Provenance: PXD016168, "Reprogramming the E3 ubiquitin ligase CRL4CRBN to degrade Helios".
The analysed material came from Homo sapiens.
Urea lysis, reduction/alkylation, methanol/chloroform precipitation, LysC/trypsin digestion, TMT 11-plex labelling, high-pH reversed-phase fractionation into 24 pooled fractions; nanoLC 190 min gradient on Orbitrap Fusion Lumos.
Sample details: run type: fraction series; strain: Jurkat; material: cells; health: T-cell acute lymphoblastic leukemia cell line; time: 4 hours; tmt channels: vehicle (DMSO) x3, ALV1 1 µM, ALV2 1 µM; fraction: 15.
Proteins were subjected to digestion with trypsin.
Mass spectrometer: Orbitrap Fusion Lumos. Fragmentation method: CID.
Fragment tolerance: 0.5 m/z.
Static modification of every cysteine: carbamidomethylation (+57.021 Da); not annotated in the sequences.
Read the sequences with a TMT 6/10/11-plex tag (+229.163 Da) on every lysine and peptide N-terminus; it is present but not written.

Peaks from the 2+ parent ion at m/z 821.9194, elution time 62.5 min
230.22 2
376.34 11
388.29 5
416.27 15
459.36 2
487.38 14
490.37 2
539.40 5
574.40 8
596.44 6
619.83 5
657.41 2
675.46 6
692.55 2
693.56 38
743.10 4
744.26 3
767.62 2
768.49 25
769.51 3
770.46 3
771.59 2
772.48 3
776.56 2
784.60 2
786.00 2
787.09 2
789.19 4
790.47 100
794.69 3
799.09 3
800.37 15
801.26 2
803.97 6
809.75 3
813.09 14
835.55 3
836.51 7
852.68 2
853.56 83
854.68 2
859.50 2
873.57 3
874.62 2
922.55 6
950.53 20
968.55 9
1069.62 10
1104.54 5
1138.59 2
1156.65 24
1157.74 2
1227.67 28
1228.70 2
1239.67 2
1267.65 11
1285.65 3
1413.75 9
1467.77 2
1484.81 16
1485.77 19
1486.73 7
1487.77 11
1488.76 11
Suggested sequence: WASTDCPGYK, 0.99
Elemental formula: C68[13C]8H113N15[15N]2O21S
Theoretical neutral mass: 1641.8227 Da
Precursor mass error: +1.0 ppm
Cleavages seen: 9 of 9
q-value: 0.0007
Taxon: Homo sapiens
Precursor neutral mass: 1641.824 Da
Residues whose order the peaks leave open: none
Annotated peaks: y1 = 376.34; y2 = 539.40; y3 = 596.44; y4 = 693.56; y5 = 853.56; y6 = 968.55; y7 = 1069.62; y8 = 1156.65; y9 = 1227.67; b1 = 416.27; b2 = 487.38; b3 = 574.40; b5 = 790.47; b6 = 950.53; b8 = 1104.54; b9 = 1267.65; y5-H2O = 835.55; y5-NH3 = 836.51; y8-H2O = 1138.59; b4-H2O = 657.41; b5-H2O = 772.48; a1 = 388.29; a2 = 459.36; a6 = 922.55; a9 = 1239.67; parent-H2O(2+) = 813.09; y5 iso1 = 854.68; y8 iso1 = 1157.74; y9 iso1 = 1228.70